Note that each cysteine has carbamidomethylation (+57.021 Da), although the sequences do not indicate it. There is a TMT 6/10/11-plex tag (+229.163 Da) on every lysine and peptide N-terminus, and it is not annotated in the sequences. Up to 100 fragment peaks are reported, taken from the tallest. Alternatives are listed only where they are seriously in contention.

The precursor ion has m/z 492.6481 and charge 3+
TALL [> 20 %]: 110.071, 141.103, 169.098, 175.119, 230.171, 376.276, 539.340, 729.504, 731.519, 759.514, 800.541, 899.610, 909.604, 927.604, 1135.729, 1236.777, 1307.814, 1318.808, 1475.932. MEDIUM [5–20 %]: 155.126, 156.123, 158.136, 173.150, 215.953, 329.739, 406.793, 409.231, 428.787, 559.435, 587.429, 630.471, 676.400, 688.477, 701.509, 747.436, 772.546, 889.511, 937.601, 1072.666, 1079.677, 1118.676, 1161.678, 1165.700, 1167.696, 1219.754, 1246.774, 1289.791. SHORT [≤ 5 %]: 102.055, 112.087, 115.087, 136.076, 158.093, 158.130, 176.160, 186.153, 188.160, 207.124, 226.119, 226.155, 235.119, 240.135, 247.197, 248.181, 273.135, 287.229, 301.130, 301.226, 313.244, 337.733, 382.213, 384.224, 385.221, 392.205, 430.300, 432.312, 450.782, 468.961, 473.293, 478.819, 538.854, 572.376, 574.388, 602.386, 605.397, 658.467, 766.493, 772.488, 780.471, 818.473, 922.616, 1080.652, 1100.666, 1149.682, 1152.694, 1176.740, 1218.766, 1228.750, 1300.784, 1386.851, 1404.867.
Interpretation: KAAAHYK
Confidence: 99%
Other possibilities: none found
Modified residues: only the fixed ones | Formula: C60[13C]12H117N14[15N]3O15 | Monoisotopic mass: 1474.9229 Da | Share of listed intensity explained: 39% | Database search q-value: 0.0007 | Source protein: PHD finger protein 6 (PHF6, Q8IWS0) | Protein positions: 235-241 | Species: Homo sapiens | Measured neutral mass: 1474.922 Da | Stretches of unproven order: none
Peaks accounted for: 376.276 (y1), 539.340 (y2), 676.400 (y3), 747.436 (y4), 818.473 (y5), 889.511 (y6), 587.429 (b1), 658.467 (b2), 329.739 (b2^2), 729.504 (b3), 800.541 (b4), 937.601 (b5), 1100.666 (b6), 559.435 (a1), 630.471 (a2), 701.509 (a3), 772.546 (a4), 909.604 (a5), 1072.666 (a6), 1475.932 (precursor), 110.071 (H immonium), 136.076 (Y immonium), 230.171 (tag ion)

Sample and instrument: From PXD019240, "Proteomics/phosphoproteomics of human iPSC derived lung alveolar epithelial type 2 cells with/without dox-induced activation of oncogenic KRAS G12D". Species: Homo sapiens. Experimental condition: strain: iPSC line with NKX2-1 GFP and SFTPC tdTomato reporters; material: iPSC-derived alveolar epithelial type 2 cells; genotype: doxycycline-inducible KRAS G12D in AAVS1; extract: whole proteome; tmt mix: doxycycline vs vehicle. Proteolysis: trypsin. The data come from Q Exactive HF-X. The peak lists were processed by MaxQuant, which moves fragments of known charge to their 1+ m/z.